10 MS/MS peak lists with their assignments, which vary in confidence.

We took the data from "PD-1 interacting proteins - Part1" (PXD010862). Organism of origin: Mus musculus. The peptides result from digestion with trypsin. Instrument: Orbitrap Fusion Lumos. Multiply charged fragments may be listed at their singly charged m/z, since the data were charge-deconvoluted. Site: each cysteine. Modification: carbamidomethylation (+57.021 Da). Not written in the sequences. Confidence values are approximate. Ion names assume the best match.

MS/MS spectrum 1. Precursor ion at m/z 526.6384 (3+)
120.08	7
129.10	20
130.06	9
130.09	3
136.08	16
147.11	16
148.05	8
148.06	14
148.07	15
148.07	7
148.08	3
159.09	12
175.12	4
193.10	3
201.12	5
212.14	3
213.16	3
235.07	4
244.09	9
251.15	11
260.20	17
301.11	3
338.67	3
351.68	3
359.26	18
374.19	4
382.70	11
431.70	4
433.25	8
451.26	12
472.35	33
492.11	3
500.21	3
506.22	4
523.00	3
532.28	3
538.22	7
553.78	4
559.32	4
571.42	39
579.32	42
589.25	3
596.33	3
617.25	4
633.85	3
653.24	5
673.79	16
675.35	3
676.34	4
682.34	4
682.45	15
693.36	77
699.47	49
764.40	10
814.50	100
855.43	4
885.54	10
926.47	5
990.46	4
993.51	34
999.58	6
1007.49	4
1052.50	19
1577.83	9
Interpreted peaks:
  147.11 y(1)+ +K
  260.20 y(2)+ +L
  359.26 y(3)+ +V
  472.35 y(4)+ +L
  571.42 y(5)+ +V
  699.47 y(6)+ +Q
  814.50 y(7)+ +D
  885.54 y(8)+ +A
  999.58 y(9)+ +N
  251.15 b(2)+ +LH
  451.26 b(4)+ +TV
  579.32 b(5)+ +Q
  693.36 b(6)+ +N
  764.40 b(7)+ +A
  382.70 b(7)++
  1007.49 b(9)+ +DQ
  553.78 b(10)++ +V
  129.10 y(1)-H2O+
  130.09 y(1)-NH3+
  682.45 y(6)-NH3+
  433.25 b(4)-H2O+
  675.35 b(6)-H2O+
  676.34 b(6)-NH3+
  338.67 b(6)-NH3++
  374.19 b(7)-NH3++
  431.70 b(8)-NH3++
  990.46 b(9)-NH3+
  201.12 TV internal
  213.16 VL internal
  244.09 DQ internal
  301.11 NAD internal
Peptide: LHTVQNADQVLVLK (99%)
Error: -0.2 ppm; Order taken from the database: L1-H2, T3-V4

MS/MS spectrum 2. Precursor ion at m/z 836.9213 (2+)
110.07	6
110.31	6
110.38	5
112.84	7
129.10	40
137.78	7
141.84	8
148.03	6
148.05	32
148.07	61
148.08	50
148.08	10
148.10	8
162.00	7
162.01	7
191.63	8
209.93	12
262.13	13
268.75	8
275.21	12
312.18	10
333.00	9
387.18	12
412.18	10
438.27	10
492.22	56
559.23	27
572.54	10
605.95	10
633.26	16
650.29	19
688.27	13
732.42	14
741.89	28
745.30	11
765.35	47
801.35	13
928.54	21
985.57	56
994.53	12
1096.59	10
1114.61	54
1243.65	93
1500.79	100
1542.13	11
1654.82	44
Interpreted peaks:
  275.21 y(2)+ +KK
  732.42 y(6)+
  928.54 y(8)+ +PV
  985.57 y(9)+ +G
  1114.61 y(10)+ +E
  1243.65 y(11)+ +E
  1500.79 y(13)+ +EK
  559.23 b(5)+
  688.27 b(6)+ +E
  745.30 b(7)+ +G
  650.29 b(12)++
  129.10 y(1)-H2O+
  1096.59 y(10)-H2O+
  741.89 y(13)-H2O++
  412.18 b(4)-H2O+
  387.18 EKE internal
Peptide: GDEKEEGPVTEQVKK (99%)
Error: -2.1 ppm; Order taken from the database: G1-D2, E3-K4, P8-V9, T10-Q12

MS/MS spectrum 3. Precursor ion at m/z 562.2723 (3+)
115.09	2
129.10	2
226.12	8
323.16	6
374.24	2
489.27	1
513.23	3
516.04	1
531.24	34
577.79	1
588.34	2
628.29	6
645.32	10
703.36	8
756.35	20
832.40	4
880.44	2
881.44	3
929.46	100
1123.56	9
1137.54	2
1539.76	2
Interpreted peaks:
  374.24 y(4)+
  489.27 y(5)+ +D
  588.34 y(6)+ +V
  703.36 y(7)+ +D
  832.40 y(8)+ +E
  929.46 y(9)+ +P
  577.79 y(11)++ +PQ
  531.24 b(5)+
  628.29 b(6)+ +P
  756.35 b(7)+ +Q
  129.10 y(1)-H2O+
  1137.54 y(11)-NH3+
  513.23 b(5)-H2O+
  226.12 PQ internal
Peptide: KEASDPQPEDVDGGLK (99%)
Error: -0.1 ppm; Order taken from the database: K1-D5, G13-K16

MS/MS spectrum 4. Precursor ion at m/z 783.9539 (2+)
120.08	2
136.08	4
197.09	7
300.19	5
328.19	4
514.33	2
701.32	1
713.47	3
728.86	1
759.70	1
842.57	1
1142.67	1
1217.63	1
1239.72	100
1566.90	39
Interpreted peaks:
  713.47 y(6)+
  514.33 y(8)++ +WK
  1142.67 y(9)+ +D
  1239.72 y(10)+ +P
  328.19 b(3)+ +(ac)-TAI
  197.09 b(2)-H2O+
  300.19 a(3)+
  1566.90 p+
Peptide: (ac)-TAIPDWKLQLLAR (90%)
Error: +0.2 ppm; Order taken from the database: T1-I3, W6-K7, L8-R13

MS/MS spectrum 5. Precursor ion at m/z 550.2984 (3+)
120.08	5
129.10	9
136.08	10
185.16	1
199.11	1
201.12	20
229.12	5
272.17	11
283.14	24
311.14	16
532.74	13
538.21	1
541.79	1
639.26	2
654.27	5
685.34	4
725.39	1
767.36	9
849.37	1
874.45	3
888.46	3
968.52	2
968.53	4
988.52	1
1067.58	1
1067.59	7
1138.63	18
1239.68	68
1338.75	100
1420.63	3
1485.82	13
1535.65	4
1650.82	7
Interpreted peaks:
  272.17 y(2)+ +PR
  725.39 y(7)+
  968.53 y(9)+ +SR
  1067.59 y(10)+ +V
  1138.63 y(11)+ +A
  1239.68 y(12)+ +T
  1338.75 y(13)+ +V
  1485.82 y(14)+ +F
  311.14 b(2)+ +YF
  283.14 a(2)+
  201.12 VT internal
  120.08 immonium F
  136.08 immonium Y
Peptide: YFVTAVSRPGLGEPR (99%)
Error: +0.0 ppm; Order taken from the database: S7-R8, P9-E13, P14-R15

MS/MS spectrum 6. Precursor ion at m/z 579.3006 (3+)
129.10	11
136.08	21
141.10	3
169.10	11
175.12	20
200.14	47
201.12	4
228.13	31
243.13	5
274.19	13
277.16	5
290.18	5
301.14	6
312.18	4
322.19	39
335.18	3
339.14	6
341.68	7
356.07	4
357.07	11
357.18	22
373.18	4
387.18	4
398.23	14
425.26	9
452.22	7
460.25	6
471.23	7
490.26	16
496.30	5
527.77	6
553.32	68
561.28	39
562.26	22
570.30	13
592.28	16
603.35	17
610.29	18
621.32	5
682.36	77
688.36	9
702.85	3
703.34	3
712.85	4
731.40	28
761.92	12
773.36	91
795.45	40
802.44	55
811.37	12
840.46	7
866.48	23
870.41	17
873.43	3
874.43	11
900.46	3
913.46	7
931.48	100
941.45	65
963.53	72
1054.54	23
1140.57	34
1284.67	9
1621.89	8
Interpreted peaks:
  175.12 y(1)+ +R
  312.18 y(2)+ +H
  425.26 y(3)+ +L
  496.30 y(4)+ +A
  553.32 y(5)+ +G
  277.16 y(5)++
  682.36 y(6)+ +E
  341.68 y(6)++
  795.45 y(7)+ +L
  398.23 y(7)++
  866.48 y(8)+ +A
  963.53 y(9)+ +P
  1284.67 y(12)+ +SAY
  339.14 b(3)+ +NSH
  452.22 b(4)+ +L
  610.29 b(6)+ +SA
  773.36 b(7)+ +Y
  387.18 b(7)++
  870.41 b(8)+ +P
  941.45 b(9)+ +A
  471.23 b(9)++
  141.10 PA-CO internal
  169.10 PA internal
  201.12 LS internal
  243.13 LE internal
  322.19 ALH internal
  136.08 immonium Y
Peptide: NSHLSAYPALEGALHR (99%)
Error: -0.1 ppm; Order taken from the database: N1-H3, S5-A6

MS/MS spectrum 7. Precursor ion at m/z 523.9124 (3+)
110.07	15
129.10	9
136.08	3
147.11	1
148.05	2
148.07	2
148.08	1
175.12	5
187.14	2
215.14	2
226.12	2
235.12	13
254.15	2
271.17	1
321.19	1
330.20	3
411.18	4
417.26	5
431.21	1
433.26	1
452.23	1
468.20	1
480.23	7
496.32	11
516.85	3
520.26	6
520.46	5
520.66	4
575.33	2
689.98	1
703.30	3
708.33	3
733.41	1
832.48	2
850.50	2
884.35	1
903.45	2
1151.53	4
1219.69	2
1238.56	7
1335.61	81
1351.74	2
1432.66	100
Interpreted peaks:
  175.12 y(1)+ +R
  1151.53 y(9)+
  1238.56 y(10)+ +S
  1335.61 y(11)+ +P
  1432.66 y(12)+ +P
  235.12 b(2)+ +HP
  708.33 y(12)-NH3++
  110.07 immonium H
Peptide: HPPSCFAETPDRR (90%)
Error: -0.0 ppm; Order taken from the database: C5-R12

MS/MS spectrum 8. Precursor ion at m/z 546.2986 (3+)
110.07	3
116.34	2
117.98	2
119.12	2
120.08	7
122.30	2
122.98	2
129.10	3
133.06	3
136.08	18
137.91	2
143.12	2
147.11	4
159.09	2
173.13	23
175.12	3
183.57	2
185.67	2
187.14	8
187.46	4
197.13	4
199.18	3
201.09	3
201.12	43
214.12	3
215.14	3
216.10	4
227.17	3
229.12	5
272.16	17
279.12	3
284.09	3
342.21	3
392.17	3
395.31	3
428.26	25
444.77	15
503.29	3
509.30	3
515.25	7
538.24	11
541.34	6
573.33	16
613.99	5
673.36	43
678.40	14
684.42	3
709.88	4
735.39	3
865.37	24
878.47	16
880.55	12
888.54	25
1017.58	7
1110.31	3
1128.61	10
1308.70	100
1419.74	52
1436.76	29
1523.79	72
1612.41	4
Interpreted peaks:
  175.12 y(1)+ +R
  428.26 y(4)+ +PGV
  541.34 y(5)+ +L
  678.40 y(6)+ +H
  888.54 y(8)+ +PI
  444.77 y(8)++
  1017.58 y(9)+ +E
  509.30 y(9)++
  573.33 y(10)++ +Q
  1308.70 y(11)+ +Y
  1436.76 y(12)+ +Q
  1523.79 y(13)+ +S
  201.12 b(2)+ +LS
  1128.61 y(10)-NH3+
  1419.74 y(12)-NH3+
  709.88 y(12)-H2O++
  173.13 a(2)+
  216.10 SQ internal
  110.07 immonium H
  136.08 immonium Y
Peptide: LSQYQEPIHLPGVR (99%)
Error: +0.4 ppm; Order taken from the database: P7-I8, P11-V13

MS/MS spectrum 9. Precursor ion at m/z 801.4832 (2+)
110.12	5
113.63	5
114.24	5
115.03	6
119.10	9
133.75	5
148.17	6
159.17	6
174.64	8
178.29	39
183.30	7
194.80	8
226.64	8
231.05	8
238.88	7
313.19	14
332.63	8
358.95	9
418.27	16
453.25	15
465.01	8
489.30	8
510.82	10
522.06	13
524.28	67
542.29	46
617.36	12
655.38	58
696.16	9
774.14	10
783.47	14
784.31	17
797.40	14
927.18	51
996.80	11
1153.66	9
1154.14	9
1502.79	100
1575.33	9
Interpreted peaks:
  542.29 b(6)+
  655.38 b(7)+ +L
  453.25 b(5)-H2O+
  524.28 b(6)-H2O+
Peptide: LGNVSALRTFRVLR (60%) / anything else (40%)

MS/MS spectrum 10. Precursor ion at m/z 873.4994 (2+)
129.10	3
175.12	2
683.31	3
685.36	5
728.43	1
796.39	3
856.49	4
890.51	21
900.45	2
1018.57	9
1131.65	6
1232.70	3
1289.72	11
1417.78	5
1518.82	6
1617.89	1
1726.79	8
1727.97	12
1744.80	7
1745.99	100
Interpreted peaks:
  175.12 y(1)+ +R
  890.51 y(7)+
  1018.57 y(8)+ +Q
  1131.65 y(9)+ +L
  1232.70 y(10)+ +T
  1289.72 y(11)+ +G
  1417.78 y(12)+ +Q
  1518.82 y(13)+ +T
  1617.89 y(14)+ +V
  728.43 b(7)+
  856.49 b(8)+ +Q
  1745.99 p+
Peptide: KVTQGTLQPTLYQIR (99%)
Error: +0.4 ppm; Order taken from the database: P9-I14